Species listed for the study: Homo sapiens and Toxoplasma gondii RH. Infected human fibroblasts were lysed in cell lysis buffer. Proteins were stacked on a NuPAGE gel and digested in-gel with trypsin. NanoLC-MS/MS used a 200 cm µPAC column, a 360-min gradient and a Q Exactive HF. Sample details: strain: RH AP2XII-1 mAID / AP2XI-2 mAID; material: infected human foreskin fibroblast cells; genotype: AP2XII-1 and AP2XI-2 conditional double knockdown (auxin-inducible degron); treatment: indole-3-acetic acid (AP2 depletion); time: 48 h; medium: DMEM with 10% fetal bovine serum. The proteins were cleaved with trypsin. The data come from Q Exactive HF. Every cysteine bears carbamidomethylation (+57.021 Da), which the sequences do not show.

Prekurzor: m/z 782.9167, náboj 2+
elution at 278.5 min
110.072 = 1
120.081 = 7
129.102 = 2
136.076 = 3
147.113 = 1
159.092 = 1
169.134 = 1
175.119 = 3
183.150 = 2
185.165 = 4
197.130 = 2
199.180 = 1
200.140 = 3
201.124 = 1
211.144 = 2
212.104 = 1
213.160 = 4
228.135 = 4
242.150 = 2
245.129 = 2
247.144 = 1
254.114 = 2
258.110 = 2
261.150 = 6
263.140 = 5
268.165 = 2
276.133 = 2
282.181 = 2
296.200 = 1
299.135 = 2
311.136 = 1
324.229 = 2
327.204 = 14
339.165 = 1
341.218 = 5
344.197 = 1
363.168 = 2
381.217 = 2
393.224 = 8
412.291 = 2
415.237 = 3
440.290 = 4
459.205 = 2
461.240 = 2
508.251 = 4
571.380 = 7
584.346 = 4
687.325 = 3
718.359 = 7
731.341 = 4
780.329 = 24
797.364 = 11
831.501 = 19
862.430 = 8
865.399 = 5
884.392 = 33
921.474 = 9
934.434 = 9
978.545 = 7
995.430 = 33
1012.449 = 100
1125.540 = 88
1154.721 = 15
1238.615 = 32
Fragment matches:
- 175.119: y1 +R
- 393.224: y3 +AF
- 508.251: y4 +D
- 797.364: y6 +W(+31.99)A
- 884.392: y7 +S
- 1012.449: y8 +Q
- 1125.540: y9 +I
- 1238.615: y10 +L
- 213.160: b2 +VL
- 327.204: b3 +N
- 440.290: b4 +L
- 780.329: y6-NH3
- 995.430: y8-NH3
- 185.165: a2
- 412.291: a4
- 200.140: internal-LN-CO
- 228.135: internal-LN
- 242.150: internal-IQ
- 258.110: internal-ADA
- 341.218: internal-LNL
- 120.081: immonium F
- 159.092: immonium W
Sequence: VLNLIQSW(+31.99)ADAFR, good
Elemental formula: C71H109N19O21 | Calculated mass: 1563.8045 Da | Matched intensity: 71% | Bond coverage: 9 of 12 | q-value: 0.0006 | Protein match: Target of Myb1 membrane trafficking protein (TOM1, O60784) | Location: 117-129 | Observed mass: 1563.819 Da | Order taken from the database: V1-L2, W8-A9, A11-F12